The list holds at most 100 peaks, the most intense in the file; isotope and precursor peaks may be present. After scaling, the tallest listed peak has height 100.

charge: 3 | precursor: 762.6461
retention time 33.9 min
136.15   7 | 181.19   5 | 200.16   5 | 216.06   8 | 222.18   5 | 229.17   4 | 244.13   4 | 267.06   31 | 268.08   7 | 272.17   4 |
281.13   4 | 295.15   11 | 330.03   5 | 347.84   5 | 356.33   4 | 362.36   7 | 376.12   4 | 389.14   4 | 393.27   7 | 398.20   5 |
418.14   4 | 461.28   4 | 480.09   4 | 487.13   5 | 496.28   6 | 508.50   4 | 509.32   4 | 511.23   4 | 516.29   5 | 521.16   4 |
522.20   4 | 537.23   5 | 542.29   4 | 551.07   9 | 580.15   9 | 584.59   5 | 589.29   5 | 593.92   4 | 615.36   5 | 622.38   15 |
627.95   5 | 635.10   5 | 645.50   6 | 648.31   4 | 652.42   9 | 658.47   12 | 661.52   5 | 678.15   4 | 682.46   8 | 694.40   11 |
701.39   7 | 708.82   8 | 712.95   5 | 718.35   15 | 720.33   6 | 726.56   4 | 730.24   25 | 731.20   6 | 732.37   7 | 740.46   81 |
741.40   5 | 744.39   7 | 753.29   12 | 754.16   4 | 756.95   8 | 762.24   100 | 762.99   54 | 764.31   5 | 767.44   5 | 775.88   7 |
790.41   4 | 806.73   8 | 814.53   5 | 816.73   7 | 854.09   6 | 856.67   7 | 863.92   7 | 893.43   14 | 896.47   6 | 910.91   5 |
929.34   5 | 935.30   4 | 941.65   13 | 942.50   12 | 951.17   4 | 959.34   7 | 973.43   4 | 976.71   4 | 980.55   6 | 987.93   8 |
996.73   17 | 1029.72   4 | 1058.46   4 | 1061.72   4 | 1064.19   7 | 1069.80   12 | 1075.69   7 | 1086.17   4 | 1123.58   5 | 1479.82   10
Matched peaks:
| m/z | ion |
|---|---|
| 740.46 | y13(2+) |
| 267.06 | a2 |
| 996.73 | y18(2+) |
| 694.40 | b6 |
| 295.15 | b2 |
| 1479.82 | y13 |
| 551.07 | y5 |
| 580.15 | b5 |
| 216.06 | y2-H2O |
| 756.95 | prec-H2O(3+) |
| 136.15 | imm(Y) |
| 854.09 | y15(2+) |
| 910.91 | y16(2+) |
| 790.41 | b7-NH3 |
Suggested sequence: MYGNNNLPDSSNMC[Carbamidomethyl]HESTSK
ID confidence: strong, 90%
PTMs: carbamidomethylation on C14
Elemental formula: C90H140N28O36S3
Precursor mass error: +0.8 ppm
Share of listed intensity explained: 24%
Bond coverage: 6 of 19

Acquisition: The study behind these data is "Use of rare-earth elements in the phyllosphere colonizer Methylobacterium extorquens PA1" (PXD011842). The sample is from Methylorubrum extorquens PA1. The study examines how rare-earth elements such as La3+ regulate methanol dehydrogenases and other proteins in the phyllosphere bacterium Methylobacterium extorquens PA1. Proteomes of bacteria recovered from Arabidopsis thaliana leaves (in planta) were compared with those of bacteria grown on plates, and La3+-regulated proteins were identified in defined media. Recorded for this sample: strain: PA1; material: bacterial cells; setting: in planta (Arabidopsis thaliana phyllosphere). Protease for the digest: trypsin. Acquisition details: instrument Orbitrap Fusion, fragmentation HCD. The fragment scans are low resolution (about ±0.5 m/z).